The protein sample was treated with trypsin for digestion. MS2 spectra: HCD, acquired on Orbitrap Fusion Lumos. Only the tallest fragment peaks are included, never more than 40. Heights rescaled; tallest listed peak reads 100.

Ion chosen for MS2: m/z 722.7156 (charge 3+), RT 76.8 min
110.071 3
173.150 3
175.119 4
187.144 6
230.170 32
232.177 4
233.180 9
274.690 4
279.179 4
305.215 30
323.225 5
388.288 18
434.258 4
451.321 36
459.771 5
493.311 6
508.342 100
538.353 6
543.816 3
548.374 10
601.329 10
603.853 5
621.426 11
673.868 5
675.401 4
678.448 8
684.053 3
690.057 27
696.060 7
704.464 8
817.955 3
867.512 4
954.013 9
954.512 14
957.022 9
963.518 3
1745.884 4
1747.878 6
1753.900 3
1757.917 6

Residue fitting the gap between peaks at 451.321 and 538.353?
The interval measures 87.032 and matches serine (S), residue mass 87.032.

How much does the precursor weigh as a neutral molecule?
That works out to 2165.125 Da: (m/z − 1.00728) × 3.

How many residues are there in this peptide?
Peptide length = 14 residues.

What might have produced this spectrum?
{"(tmtpro)-EGALSRVS(ph)DESLSK(tmtpro)": "90%", "(tmtpro)-EGALS(ph)RVSDESLSK(tmtpro)": "5%"}

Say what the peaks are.
| m/z | ion |
|---|---|
| 451.321 | y1 |
| 305.215 | tag ion |
| 690.057 | p-H3PO4³⁺ |
| 601.329 | b9-H3PO4²⁺ |
| 538.353 | y2 |
| 459.771 | b6²⁺ |
| 434.258 | b1 |
| 675.401 | b4 |
| 867.512 | y5 |
| 543.816 | b8-H3PO4²⁺ |
| 817.955 | y13-H3PO4²⁺ |